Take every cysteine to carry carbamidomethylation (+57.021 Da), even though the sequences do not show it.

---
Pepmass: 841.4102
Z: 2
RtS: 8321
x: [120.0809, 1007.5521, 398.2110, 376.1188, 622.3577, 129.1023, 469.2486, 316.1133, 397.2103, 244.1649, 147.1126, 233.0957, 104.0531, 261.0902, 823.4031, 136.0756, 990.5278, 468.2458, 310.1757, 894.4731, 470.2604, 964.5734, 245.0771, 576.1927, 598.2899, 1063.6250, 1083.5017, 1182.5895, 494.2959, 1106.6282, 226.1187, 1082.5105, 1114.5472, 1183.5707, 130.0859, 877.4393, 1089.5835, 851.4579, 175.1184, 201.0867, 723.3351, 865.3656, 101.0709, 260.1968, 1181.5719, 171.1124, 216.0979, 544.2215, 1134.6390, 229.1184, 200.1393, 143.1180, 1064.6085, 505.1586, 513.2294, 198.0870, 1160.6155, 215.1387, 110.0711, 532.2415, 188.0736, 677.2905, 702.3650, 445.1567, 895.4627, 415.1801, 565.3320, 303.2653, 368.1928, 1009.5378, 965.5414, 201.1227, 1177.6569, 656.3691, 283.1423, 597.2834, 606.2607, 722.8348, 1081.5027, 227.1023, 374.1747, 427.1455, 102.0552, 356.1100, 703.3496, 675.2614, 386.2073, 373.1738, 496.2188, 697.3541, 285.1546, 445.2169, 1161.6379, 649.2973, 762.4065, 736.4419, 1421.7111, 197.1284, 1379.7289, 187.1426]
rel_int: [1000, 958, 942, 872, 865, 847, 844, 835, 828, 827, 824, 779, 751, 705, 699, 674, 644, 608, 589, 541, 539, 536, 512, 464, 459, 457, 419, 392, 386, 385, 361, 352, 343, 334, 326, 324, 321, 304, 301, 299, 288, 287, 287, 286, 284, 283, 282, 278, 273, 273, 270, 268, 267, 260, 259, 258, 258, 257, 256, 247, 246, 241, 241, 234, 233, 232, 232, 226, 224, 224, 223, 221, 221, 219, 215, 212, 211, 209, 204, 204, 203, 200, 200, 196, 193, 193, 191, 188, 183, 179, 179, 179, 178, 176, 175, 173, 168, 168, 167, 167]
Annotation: 147.11: y1 +K; 260.20: y2 +L; 494.30: y4 +SF; 565.33: y5 +A; 622.36: y6 +G; 894.47: y8 +DR[+0.9840]; 1007.55: y9 +L; 1106.63: y10 +V; 1177.66: y11 +A; 1421.71: y13 +DE; 261.09: b2 +ME; 376.12: b3 +D; 505.16: b4 +E; 576.19: b5 +A; 675.26: b6 +V; 129.10: y1-18; 130.09: y1-17; 762.41: y7-17; 877.44: y8-17; 990.53: y9-17; 1089.58: y10-17; 1160.62: y11-17; 702.37: y13-18^2+; 233.10: a2; 198.09: internal GAS-18; 216.10: internal GAS; 316.11: internal DEA; 415.18: internal DEAV; 445.16: internal EDEA; 102.06: imm. E; 104.05: imm. M; 120.08: imm. F
Proposed sequence: MEDEAVLDR[+0.9840]GASFLK
Estimated confidence: fairly confident, 90%
Not ruled out: none close
Modified residues: citrullination on R9; Molecular formula: C72H116N18O26S; Calculated mass: 1680.8029 Da; Precursor mass error: +1.8 ppm; Explained intensity: 41%; Backbone bonds with an ion: 11 of 14; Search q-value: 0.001; Protein match: Electrogenic sodium bicarbonate cotransporter 1 (SLC4A4, Q9Y6R1); Position in protein: 1-15; Organism: Homo sapiens; Neutral mass: 1680.806 Da; Residues the ladder does not order: M1-E2, D8-R9, S12-F13

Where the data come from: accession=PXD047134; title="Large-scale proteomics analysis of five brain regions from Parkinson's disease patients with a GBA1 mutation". Sample from Homo sapiens. Conditions of this sample: material: brain tissue; clinical group: idiopathic Parkinson's disease. Enzyme: trypsin. How were the spectra acquired? On Q Exactive HF, using HCD.